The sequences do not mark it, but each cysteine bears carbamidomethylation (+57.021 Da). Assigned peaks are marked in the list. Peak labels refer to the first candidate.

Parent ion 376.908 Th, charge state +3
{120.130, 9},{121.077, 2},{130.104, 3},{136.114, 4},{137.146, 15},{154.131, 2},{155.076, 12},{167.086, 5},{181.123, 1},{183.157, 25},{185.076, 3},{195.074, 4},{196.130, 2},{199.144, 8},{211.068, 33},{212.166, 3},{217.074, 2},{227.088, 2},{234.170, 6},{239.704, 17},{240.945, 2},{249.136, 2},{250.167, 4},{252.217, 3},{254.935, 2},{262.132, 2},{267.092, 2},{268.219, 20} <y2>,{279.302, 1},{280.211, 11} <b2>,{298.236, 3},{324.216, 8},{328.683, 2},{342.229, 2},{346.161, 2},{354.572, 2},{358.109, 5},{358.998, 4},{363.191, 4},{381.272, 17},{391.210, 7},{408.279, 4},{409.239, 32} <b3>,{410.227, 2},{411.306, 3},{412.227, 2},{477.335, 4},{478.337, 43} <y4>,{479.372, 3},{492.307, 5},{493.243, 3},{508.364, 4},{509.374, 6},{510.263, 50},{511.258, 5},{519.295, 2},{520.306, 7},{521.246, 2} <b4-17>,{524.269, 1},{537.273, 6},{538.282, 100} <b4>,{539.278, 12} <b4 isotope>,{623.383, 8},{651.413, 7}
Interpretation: R[Label:13C(6)15N(4)]LEEIPLIK[Label:13C(6)15N(2)]
Conf.: highly likely
Formula: C39[13C]12H91N7[15N]6O14; Calculated monoisotopic mass: 1127.7033 Da; Explained intensity: 38%; Bonds covered: 5 of 8; Protein match: Eukaryotic translation initiation factor 3 subunit A (EIF3A, Q14152); Protein's organism: Homo sapiens; Precursor neutral mass: 1127.702 Da; Stretches of unproven order: R1-L2, P6-L7, I8-K9

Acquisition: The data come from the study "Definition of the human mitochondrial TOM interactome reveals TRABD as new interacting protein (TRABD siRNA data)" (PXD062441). Sample origin: Homo sapiens. Conditions of this sample: strain: HEK293 Flp-In T-REx; material: whole cell lysate; medium: SILAC DMEM high glucose with 10% dialyzed FBS; time: 72 h after siRNA transfection; silac mix: TRABD siRNA versus non-targeting siRNA. Protein digestion was performed with trypsin. Acquisition: HCD on Orbitrap Ascend.